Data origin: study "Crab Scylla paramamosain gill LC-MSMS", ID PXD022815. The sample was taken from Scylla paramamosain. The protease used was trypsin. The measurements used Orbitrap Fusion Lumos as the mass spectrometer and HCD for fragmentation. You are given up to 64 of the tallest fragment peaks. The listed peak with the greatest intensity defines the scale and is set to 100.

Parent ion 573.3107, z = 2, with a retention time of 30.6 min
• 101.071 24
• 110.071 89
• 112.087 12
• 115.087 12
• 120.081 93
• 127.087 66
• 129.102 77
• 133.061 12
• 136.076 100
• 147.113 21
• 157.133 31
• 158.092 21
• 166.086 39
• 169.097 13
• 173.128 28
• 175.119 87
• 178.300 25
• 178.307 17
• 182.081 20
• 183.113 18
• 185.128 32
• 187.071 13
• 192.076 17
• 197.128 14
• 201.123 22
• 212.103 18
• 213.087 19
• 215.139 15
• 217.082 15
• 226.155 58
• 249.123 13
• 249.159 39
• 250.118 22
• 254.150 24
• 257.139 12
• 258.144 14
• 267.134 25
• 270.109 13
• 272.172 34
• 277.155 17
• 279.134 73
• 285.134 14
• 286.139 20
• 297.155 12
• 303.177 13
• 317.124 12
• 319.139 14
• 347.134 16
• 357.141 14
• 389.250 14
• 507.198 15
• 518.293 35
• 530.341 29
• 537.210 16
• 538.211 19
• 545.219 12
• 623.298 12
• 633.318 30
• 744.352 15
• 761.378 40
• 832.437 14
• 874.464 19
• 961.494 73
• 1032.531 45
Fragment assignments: Imm-Q (101.07), Imm-R-NH3 (112.09), a2 (157.13), y1-NH3 (158.09), y1 (175.12), b2 (185.13), b3-H2O (254.15), y3 (389.25), y4 (518.29), y5 (633.32), y6-NH3 (744.35), y6 (761.38), y7 (874.46), y8 (961.49), y9 (1032.53)
Sequence: IASLQDEITR
Probability correct: 0.99
Bonds covered: 8 of 9; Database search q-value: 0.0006; Source protein: Dynactin subunit 1 (O3P69_007298, A0AAW0V5B8); Taxon: Scylla paramamosain; Order not shown by the fragments: I8-T9